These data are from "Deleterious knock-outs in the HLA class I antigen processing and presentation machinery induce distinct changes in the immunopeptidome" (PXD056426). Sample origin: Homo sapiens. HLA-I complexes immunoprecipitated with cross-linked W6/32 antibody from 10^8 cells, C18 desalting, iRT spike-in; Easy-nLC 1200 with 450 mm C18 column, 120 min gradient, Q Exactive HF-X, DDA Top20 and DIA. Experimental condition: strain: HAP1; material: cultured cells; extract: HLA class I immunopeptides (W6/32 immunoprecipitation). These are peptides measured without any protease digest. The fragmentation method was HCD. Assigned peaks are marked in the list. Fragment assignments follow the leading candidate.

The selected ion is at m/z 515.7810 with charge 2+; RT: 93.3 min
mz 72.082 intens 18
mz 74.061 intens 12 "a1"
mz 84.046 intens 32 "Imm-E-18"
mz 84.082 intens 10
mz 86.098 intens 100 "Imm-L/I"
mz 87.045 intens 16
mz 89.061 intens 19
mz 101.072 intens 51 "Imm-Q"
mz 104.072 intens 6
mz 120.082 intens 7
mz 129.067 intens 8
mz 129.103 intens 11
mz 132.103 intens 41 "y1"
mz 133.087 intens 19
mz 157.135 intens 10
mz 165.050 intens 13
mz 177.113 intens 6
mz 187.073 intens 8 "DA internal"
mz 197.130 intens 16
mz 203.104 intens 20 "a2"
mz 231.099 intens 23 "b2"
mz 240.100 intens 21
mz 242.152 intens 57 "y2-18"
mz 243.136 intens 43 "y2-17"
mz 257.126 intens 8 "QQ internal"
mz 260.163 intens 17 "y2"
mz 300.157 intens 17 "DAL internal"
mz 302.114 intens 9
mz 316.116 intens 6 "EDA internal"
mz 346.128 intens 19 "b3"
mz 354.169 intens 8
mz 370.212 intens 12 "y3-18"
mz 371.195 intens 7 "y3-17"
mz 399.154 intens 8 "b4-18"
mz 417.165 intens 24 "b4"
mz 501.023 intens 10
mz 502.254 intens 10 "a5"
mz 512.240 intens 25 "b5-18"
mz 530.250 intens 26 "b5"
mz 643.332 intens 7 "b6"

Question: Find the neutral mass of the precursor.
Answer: Neutral mass = 2 × (m/z − 1.00728) = 1029.547 Da.

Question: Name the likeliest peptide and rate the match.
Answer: TEDALLQQL [confident, 99%]

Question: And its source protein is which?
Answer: Centromere protein M (CENPM, Q9NSP4), residues 23 to 31.